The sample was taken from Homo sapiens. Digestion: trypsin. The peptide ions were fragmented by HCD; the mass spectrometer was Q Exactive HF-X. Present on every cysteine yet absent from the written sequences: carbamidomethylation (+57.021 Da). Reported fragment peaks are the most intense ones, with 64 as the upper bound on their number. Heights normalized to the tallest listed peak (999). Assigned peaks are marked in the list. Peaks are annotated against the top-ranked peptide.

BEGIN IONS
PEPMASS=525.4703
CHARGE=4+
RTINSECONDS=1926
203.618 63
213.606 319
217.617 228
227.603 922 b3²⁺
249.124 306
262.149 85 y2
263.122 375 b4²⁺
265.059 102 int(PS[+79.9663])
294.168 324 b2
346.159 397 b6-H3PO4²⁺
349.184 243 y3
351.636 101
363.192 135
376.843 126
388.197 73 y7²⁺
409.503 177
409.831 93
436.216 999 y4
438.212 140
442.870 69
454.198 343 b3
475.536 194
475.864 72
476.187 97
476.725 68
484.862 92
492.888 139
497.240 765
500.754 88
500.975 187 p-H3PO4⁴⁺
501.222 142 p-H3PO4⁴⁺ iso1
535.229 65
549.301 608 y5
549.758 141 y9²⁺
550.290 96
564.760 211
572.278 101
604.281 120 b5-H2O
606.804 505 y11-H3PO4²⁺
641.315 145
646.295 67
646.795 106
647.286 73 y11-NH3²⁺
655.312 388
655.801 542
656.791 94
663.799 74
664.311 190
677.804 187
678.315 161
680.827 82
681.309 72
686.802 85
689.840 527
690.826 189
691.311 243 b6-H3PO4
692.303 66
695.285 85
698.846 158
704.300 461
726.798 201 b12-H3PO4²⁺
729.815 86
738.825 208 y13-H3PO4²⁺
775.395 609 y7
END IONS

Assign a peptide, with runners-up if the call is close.
RHCAPS[+79.9663]PDRS[+79.9663]PELSSSR - 0.99